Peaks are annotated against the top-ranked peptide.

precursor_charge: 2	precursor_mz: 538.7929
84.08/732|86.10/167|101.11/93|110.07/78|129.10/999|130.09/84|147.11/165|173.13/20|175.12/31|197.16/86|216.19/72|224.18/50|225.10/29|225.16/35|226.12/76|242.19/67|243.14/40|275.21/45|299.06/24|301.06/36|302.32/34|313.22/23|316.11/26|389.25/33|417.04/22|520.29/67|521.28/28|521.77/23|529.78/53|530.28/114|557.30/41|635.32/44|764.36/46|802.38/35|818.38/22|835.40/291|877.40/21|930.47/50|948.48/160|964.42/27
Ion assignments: y1 +K at 147.11, y2 +K at 275.21, y3 +N at 389.25, y4 +M at 520.29, y5 +D at 635.32, y6 +E at 764.36, y7 +A at 835.40, y8 +L at 948.48, b2 +KL at 242.19, b3 +A at 313.22, b5 +ED at 557.30, b7 +MN at 802.38, b8 +K at 930.47, y1-H2O at 129.10, y1-NH3 at 130.09, y7-NH3 at 818.38, b2-H2O at 224.18, b2-NH3 at 225.16, a1 at 101.11, parent-H2O^2+ at 529.78, parent-NH3^2+ at 530.28, int NK at 243.14, int AED at 316.11, K-NH3 immonium at 84.08, L/I immonium at 86.10
Call: KLAEDMNKK (almost certain)
Calculated mass: 1075.5696 Da | Matched intensity: 85% | Bond coverage: 8 of 8 | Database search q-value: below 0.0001 | Protein's organism: Giardia duodenalis | Measured neutral mass: 1075.571 Da | Residues the ladder does not order: none

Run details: The sample under study is from Giardia duodenalis assemblage B. The protein sample was treated with trypsin for digestion. Mass spectrometer: Q Exactive HF. Fragmentation method: HCD.